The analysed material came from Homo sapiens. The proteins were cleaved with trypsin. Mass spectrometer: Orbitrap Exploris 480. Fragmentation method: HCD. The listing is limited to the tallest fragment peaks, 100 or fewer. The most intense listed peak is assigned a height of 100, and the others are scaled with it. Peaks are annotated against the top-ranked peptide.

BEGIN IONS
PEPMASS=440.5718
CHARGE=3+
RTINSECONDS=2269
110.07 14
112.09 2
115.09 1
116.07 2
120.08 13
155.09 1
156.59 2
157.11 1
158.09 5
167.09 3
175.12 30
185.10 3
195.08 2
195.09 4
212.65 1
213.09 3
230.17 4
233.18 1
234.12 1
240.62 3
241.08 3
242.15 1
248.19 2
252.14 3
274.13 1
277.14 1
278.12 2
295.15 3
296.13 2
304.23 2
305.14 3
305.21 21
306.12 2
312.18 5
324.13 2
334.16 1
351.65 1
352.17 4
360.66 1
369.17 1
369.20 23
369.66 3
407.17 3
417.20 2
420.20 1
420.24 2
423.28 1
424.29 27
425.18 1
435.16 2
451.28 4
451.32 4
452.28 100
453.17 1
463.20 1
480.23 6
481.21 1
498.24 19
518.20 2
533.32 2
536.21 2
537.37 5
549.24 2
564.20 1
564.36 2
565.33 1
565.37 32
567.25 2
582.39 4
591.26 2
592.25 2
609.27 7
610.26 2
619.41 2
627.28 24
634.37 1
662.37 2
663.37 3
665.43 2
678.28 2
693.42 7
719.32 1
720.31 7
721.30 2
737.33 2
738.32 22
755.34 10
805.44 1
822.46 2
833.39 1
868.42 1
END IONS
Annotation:
mz,ion
175.12,y1 +R
312.18,y2 +H
156.59,y2++
369.20,y3 +G
185.10,y3++
498.24,y4 +Q(+0.98)
627.28,y5 +E
755.34,y6 +Q
868.42,y7 +L
452.28,b1 +(+304.21)-F
565.37,b2 +L
693.42,b3 +Q
822.46,b4 +E
157.11,y1-H2O
158.09,y1-NH3
295.15,y2-NH3
352.17,y3-NH3
480.23,y4-H2O
481.21,y4-NH3
609.27,y5-H2O
610.26,y5-NH3
305.14,y5-H2O++
737.33,y6-H2O
738.32,y6-NH3
369.17,y6-H2O++
369.66,y6-NH3++
805.44,b4-NH3
424.29,a1
537.37,a2
665.43,a3
167.09,int. GH-CO
195.09,int. GH
242.15,int. LQ
324.13,int. Q(+0.98)GH
453.17,int. EQ(+0.98)GH
110.07,Imm-H
112.09,Imm-R-NH3
120.08,Imm-F
305.21,whole tag
Suggested sequence: (+304.21)-FLQEQ(+0.98)GHR [0.99]
Elemental formula: C52[13C]7H91N15[15N]2O17
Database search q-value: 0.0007
From protein: Complement component C8 gamma chain (C8G, P07360)
Taxon: Homo sapiens
Observed mass: 1318.694 Da